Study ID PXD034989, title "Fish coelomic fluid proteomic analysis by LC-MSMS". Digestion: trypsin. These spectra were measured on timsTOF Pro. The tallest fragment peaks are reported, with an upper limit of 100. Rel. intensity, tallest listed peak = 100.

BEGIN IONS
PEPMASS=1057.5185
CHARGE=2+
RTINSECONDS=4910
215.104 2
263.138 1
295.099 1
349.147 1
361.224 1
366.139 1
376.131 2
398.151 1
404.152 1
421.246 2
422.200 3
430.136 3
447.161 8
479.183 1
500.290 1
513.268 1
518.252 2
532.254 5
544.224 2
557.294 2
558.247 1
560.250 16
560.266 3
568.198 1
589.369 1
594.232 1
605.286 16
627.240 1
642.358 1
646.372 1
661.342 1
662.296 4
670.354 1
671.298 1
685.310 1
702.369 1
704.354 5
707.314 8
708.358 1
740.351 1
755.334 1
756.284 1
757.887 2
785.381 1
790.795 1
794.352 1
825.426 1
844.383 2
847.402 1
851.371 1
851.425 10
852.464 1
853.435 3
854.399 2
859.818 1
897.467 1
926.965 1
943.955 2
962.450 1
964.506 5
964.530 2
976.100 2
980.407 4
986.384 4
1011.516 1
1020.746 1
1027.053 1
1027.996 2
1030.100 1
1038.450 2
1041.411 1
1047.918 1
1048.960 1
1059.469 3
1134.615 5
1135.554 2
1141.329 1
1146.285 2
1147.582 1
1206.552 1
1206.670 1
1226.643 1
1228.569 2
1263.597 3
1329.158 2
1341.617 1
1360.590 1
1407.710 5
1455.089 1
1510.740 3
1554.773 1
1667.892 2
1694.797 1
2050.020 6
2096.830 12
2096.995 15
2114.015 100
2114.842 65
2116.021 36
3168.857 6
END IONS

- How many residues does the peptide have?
  The peptide is 19 residues long.

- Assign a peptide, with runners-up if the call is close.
  NNM(ox)AIFSDAGLLFVSNQEK (0.99)

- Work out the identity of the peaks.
  b3 (376.131), b4-NH3 (430.136), b4 (447.161), y4 (518.252), a5 (532.254), b5 (560.250), y5 (605.286), y6 (704.354), b6 (707.314), b7 (794.352), y15-H2O 2+ (825.426), y7 (851.425), y8 (964.506), b9 (980.407), y10 (1134.615), b12 (1263.597), y13 (1407.710), y14 (1554.773), p (2114.015)

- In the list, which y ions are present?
  y4, y5, y6, y7, y8, y10, y13 and y14.